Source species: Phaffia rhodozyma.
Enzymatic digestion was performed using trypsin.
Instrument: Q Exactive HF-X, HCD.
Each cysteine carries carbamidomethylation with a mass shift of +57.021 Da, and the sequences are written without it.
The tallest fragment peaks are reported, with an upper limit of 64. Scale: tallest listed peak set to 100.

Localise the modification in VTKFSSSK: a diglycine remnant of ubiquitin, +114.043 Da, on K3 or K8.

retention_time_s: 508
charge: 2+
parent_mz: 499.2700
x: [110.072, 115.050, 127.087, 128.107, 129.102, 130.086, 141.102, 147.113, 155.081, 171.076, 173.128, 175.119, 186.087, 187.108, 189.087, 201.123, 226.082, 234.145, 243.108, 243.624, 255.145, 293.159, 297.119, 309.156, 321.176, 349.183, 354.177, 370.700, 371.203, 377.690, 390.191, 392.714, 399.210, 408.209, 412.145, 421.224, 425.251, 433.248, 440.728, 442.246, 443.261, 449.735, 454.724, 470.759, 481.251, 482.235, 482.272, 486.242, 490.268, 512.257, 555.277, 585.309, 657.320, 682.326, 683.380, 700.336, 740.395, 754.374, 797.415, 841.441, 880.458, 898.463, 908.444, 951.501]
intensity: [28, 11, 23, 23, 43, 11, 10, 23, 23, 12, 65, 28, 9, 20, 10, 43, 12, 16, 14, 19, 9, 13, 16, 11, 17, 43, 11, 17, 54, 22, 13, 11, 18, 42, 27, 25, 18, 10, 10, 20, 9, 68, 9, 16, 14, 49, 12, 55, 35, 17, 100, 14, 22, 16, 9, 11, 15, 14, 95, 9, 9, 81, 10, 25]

K3 fits y1+ at 147.113, y4+ at 408.209 and y5+ at 555.277; the alternative, K8, fails to. Result: site K3, VTK[GG]FSSSK.

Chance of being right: 99%
Interpreted peaks:
* 147.113 = y1+
* 234.145 = y2+
* 321.176 = y3+
* 408.209 = y4+
* 555.277 = y5+
* 797.415 = y6+
* 399.210 = y6++
* 898.463 = y7+
* 449.735 = y7++
* 201.123 = b2+
* 443.261 = b3+
* 129.102 = y1-H2O+
* 130.086 = y1-NH3+
* 880.458 = y7-H2O+
* 440.728 = y7-H2O++
* 425.251 = b3-H2O+
* 173.128 = a2+
* 490.268 = prec-H2O++